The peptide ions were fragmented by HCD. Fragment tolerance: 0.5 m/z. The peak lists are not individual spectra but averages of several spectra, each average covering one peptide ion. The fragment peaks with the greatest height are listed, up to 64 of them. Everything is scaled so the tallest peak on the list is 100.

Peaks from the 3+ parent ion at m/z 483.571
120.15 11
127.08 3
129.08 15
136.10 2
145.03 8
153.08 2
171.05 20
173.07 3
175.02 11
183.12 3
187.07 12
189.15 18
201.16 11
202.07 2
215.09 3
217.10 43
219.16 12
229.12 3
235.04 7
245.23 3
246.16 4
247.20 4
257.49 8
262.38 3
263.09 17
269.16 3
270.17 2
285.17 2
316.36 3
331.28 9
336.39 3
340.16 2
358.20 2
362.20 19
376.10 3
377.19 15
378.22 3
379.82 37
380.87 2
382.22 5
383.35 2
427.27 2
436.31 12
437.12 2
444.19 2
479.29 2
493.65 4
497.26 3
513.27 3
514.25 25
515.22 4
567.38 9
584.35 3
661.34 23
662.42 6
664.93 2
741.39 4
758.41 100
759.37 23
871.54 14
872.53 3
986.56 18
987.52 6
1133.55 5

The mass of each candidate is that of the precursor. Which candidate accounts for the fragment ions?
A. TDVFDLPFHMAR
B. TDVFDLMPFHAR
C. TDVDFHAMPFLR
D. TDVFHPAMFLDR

Option A. Match counts for b and y ions: 18 for A, 13 for B, 9 for C and 8 for D.

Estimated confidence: 0.99
Peak identities: 120.15 (imm(F)), 175.02 (y1), 189.15 (a2 or y3++), 217.10 (b2), 229.12 (y2-NH3), 246.16 (y2), 331.28 (y5++), 377.19 (y3), 378.22 (y3 isotope), 379.82 (y6++), 436.31 (y7++), 497.26 (y4-NH3), 514.25 (y4), 515.22 (y4 isotope), 567.38 (y9++), 661.34 (y5), 662.42 (y5 isotope), 741.39 (y6-NH3), 758.41 (y6), 759.37 (y6 isotope), 871.54 (y7), 872.53 (y7 isotope), 986.56 (y8), 987.52 (y8 isotope), 1133.55 (y9)